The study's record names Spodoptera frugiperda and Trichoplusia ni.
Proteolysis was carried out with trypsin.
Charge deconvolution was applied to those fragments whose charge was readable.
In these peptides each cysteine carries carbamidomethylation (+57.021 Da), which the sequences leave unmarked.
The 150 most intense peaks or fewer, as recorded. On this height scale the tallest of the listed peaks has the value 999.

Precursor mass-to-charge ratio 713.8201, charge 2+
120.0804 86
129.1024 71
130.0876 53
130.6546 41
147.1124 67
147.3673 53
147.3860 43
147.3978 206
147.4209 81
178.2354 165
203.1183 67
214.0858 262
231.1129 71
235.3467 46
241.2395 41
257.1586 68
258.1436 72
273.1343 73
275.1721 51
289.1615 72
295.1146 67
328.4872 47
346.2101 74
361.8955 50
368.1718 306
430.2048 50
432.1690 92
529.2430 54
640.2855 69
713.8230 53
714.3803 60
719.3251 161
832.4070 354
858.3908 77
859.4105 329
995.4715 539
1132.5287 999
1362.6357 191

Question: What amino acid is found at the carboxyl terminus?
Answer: Residue: lysine (K).

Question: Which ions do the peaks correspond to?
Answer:
* 120.0804 = Imm-F
* 129.1024 = y1-H2O
* 130.0876 = y1-NH3
* 147.1124 = y1
* 231.1129 = b2-CH4SO
* 258.1436 = y2-NH3
* 275.1721 = y2
* 295.1146 = b2
* 346.2101 = y3
* 368.1718 = b3-CH4SO
* 432.1690 = b3
* 529.2430 = internal HYID
* 640.2855 = y10²⁺
* 713.8230 = p²⁺
* 719.3251 = y6
* 832.4070 = y7
* 995.4715 = y8
* 1132.5287 = y9

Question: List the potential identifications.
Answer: FM[Oxidation]HYIDEEAQK
How sure: confident

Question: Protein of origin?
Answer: NADH dehydrogenase [ubiquinone] 1 beta subcomplex subunit 5, mitochondrial (LOC113507635, A0A7E5WZL4, Trichoplusia ni), residues 127 to 137.